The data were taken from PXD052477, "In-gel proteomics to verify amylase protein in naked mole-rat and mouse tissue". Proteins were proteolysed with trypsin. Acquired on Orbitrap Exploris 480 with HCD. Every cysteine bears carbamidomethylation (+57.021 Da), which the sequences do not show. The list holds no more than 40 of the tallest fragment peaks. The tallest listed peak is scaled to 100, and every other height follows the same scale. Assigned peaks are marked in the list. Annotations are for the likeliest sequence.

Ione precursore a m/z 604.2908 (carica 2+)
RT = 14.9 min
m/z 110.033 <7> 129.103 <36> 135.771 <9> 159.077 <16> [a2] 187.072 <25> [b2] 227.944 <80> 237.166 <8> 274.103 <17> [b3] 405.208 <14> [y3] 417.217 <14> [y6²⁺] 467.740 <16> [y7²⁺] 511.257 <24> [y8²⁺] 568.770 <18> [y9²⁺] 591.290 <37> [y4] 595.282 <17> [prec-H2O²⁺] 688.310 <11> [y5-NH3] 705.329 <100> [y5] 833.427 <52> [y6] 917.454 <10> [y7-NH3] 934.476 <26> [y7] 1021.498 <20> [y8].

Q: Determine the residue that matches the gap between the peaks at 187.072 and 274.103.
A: The difference is 87.031, which corresponds to serine (S), residue mass 87.032.

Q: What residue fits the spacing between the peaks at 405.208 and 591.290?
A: Spacing 186.082 -> tryptophan (W), residue mass 186.079.

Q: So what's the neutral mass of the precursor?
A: 1206.567 Da, calculated as (m/z − 1.00728) × 2.

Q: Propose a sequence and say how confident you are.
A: ADSTKNWTER (prob. 99%)

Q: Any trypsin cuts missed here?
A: missed=1; after K5.

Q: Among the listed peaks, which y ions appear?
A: y3, y4, y5, y6, y7, y8 and y9.

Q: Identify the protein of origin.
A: Endophilin-B2 (Sh3glb2, Q8R3V5, Mus musculus), residues 46 to 55 (other genes whose proteins hold it: 2).

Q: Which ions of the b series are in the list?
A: b2 and b3.